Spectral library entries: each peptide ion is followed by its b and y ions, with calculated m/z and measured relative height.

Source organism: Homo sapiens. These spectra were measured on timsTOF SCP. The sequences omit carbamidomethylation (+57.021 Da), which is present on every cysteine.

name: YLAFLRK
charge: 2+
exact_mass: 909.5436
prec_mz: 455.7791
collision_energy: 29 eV
ms2:
- moz: 277.155
  intensity: 503
  ion: "b2+"
- moz: 303.214
  intensity: 187
  ion: "y2+"
- moz: 348.192
  intensity: 493
  ion: "b3+"
- moz: 416.298
  intensity: 232
  ion: "y3+"
- moz: 495.260
  intensity: 145
  ion: "b4+"
- moz: 563.366
  intensity: 672
  ion: "y4+"
- moz: 634.404
  intensity: 999
  ion: "y5+"
- moz: 747.488
  intensity: 593
  ion: "y6+"
- moz: 764.445
  intensity: 113
  ion: "b6+"

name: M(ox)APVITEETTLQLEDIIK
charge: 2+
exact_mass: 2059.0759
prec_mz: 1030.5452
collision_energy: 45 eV
ms2:
- moz: 373.281
  intensity: 475
  ion: "y3+"
- moz: 415.201
  intensity: 999
  ion: "b4+"
- moz: 528.285
  intensity: 999
  ion: "b5+"
- moz: 617.350
  intensity: 712
  ion: "y5+"
- moz: 629.333
  intensity: 692
  ion: "b6+"
- moz: 1089.513
  intensity: 366
  ion: "b10+"

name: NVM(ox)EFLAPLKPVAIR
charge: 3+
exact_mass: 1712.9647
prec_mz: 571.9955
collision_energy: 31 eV
ms2:
- moz: 361.154
  intensity: 280
  ion: "b3+"
- moz: 447.300
  intensity: 776
  ion: "y8++"
- moz: 458.309
  intensity: 337
  ion: "y4+"
- moz: 482.819
  intensity: 834
  ion: "y9++"
- moz: 555.361
  intensity: 999
  ion: "y5+"
- moz: 612.895
  intensity: 541
  ion: "y11++"
- moz: 677.416
  intensity: 700
  ion: "y12++"
- moz: 683.456
  intensity: 554
  ion: "y6+"
- moz: 750.934
  intensity: 694
  ion: "y13++"
- moz: 796.540
  intensity: 636
  ion: "y7+"
- moz: 893.593
  intensity: 490
  ion: "y8+"
- moz: 964.630
  intensity: 643
  ion: "y9+"
- moz: 1077.714
  intensity: 235
  ion: "y10+"

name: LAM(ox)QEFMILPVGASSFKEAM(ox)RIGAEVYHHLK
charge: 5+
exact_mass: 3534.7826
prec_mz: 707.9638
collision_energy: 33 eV
ms2:
- moz: 349.193
  intensity: 808
  ion: "y5++"
- moz: 589.265
  intensity: 977
  ion: "b5+"
- moz: 736.333
  intensity: 999
  ion: "b6+"
- moz: 867.374
  intensity: 840
  ion: "b7+"
- moz: 1095.560
  intensity: 96
  ion: "y19++"

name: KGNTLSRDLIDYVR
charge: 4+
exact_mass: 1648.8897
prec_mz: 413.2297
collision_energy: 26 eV
ms2:
- moz: 274.187
  intensity: 535
  ion: "y2+"
- moz: 301.169
  intensity: 275
  ion: "b6++"
- moz: 401.214
  intensity: 510
  ion: "b4+"
- moz: 436.733
  intensity: 999
  ion: "b8++"
- moz: 437.251
  intensity: 831
  ion: "y3+"
- moz: 493.275
  intensity: 775
  ion: "b9++"
- moz: 552.278
  intensity: 540
  ion: "y4+"
- moz: 568.807
  intensity: 326
  ion: "y9++"
- moz: 601.330
  intensity: 301
  ion: "b6+"
- moz: 607.330
  intensity: 785
  ion: "b11++"
- moz: 665.362
  intensity: 347
  ion: "y5+"
- moz: 778.446
  intensity: 403
  ion: "y6+"
- moz: 872.458
  intensity: 235
  ion: "b8+"
- moz: 893.473
  intensity: 387
  ion: "y7+"

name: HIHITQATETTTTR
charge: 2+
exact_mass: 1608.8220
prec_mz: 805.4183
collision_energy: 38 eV
ms2:
- moz: 251.150
  intensity: 605
  ion: "b2+"
- moz: 276.167
  intensity: 999
  ion: "y2+"
- moz: 388.209
  intensity: 683
  ion: "b3+"
- moz: 478.262
  intensity: 833
  ion: "y4+"
- moz: 501.293
  intensity: 868
  ion: "b4+"
- moz: 579.310
  intensity: 517
  ion: "y5+"
- moz: 602.341
  intensity: 517
  ion: "b5+"
- moz: 730.399
  intensity: 579
  ion: "b6+"
- moz: 801.437
  intensity: 473
  ion: "b7+"
- moz: 809.400
  intensity: 587
  ion: "y7+"
- moz: 880.437
  intensity: 473
  ion: "y8+"
- moz: 902.484
  intensity: 596
  ion: "b8+"
- moz: 1008.496
  intensity: 806
  ion: "y9+"
- moz: 1031.527
  intensity: 614
  ion: "b9+"
- moz: 1109.543
  intensity: 456
  ion: "y10+"
- moz: 1222.627
  intensity: 342
  ion: "y11+"
- moz: 1359.686
  intensity: 79
  ion: "y12+"

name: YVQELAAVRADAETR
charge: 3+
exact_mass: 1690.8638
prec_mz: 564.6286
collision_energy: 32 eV
ms2:
- moz: 263.139
  intensity: 205
  ion: "b2+"
- moz: 276.167
  intensity: 397
  ion: "y2+"
- moz: 391.198
  intensity: 342
  ion: "b3+"
- moz: 459.244
  intensity: 463
  ion: "y8++"
- moz: 476.246
  intensity: 566
  ion: "y4+"
- moz: 494.762
  intensity: 506
  ion: "y9++"
- moz: 520.240
  intensity: 178
  ion: "b4+"
- moz: 530.281
  intensity: 635
  ion: "y10++"
- moz: 586.823
  intensity: 523
  ion: "y11++"
- moz: 591.273
  intensity: 175
  ion: "y5+"
- moz: 633.324
  intensity: 96
  ion: "b5+"
- moz: 651.344
  intensity: 643
  ion: "y12++"
- moz: 662.310
  intensity: 227
  ion: "y6+"
- moz: 715.373
  intensity: 999
  ion: "y13++"
- moz: 764.908
  intensity: 594
  ion: "y14++"

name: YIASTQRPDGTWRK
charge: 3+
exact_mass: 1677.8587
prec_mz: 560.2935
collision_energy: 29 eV
ms2:
- moz: 277.155
  intensity: 225
  ion: "b2+"
- moz: 348.192
  intensity: 999
  ion: "b3+"
- moz: 435.224
  intensity: 140
  ion: "b4+"
- moz: 647.362
  intensity: 213
  ion: "y5+"
- moz: 666.344
  intensity: 475
  ion: "y11++"
- moz: 701.863
  intensity: 908
  ion: "y12++"
- moz: 758.405
  intensity: 634
  ion: "y13++"
- moz: 762.389
  intensity: 658
  ion: "y6+"
- moz: 859.442
  intensity: 274
  ion: "y7+"

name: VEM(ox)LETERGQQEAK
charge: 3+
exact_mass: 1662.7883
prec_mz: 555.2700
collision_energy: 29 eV
ms2:
- moz: 347.193
  intensity: 229
  ion: "y3+"
- moz: 376.154
  intensity: 481
  ion: "b3+"
- moz: 523.765
  intensity: 124
  ion: "y9++"
- moz: 531.250
  intensity: 229
  ion: "b9++"
- moz: 588.286
  intensity: 999
  ion: "y10++"
- moz: 618.280
  intensity: 211
  ion: "b5+"
- moz: 644.828
  intensity: 756
  ion: "y11++"
- moz: 660.331
  intensity: 96
  ion: "y6+"
- moz: 718.346
  intensity: 536
  ion: "y12++"
- moz: 782.867
  intensity: 852
  ion: "y13++"